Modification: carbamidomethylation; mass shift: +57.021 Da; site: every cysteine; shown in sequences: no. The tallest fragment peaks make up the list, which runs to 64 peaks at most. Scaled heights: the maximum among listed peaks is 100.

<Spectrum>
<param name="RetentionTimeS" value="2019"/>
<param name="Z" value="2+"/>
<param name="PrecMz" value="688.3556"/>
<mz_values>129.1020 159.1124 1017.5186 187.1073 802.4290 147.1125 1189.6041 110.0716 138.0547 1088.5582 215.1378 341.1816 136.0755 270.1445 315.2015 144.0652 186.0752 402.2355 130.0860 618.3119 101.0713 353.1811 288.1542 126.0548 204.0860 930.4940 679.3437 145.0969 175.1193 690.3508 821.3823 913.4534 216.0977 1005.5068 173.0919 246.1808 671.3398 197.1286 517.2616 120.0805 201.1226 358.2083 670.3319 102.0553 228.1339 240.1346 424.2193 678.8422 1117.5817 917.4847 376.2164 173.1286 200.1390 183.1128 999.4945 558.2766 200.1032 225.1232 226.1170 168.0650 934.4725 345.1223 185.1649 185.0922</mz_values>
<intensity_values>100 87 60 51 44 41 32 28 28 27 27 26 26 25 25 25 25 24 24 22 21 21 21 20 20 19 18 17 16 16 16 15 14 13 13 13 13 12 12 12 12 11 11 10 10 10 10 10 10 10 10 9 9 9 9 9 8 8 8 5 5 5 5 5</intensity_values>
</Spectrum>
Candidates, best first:
* SVTASQLATDSPAK (almost certain, 99%)
Theoretical neutral mass: 1374.6991 Da
Error: -1.8 ppm
Backbone bonds with an ion: 10 of 13
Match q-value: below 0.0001
Neutral mass: 1374.697 Da
Order not shown by the fragments: S1-V2, L7-A8, P12-A13
Ions assigned: y1-H2O at 129.1020, a2 at 159.1124, y10 at 1017.5186, b2 at 187.1073, y8 at 802.4290, y1 at 147.1125, y12 at 1189.6041, y11 at 1088.5582, b4-H2O at 341.1816, b3-H2O at 270.1445, y3 at 315.2015, y4 at 402.2355, y1-NH3 at 130.0860, y6 at 618.3119, imm. Q at 101.0713, b3 at 288.1542, y9 at 930.4940, parent-H2O++ at 679.3437, internal TA-CO at 145.0969, y9-NH3 at 913.4534, internal SQ at 216.0977, internal TA at 173.0919, y7-H2O at 671.3398, y5 at 517.2616, y2-NH3 at 201.1226, b7-NH3 at 670.3319, y2-H2O at 200.1390, internal SP at 185.0922

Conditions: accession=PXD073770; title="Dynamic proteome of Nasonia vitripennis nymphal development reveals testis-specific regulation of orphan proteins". Material from Nasonia vitripennis was analysed. Protein cleavage by trypsin. The peptides were measured on Q Exactive HF.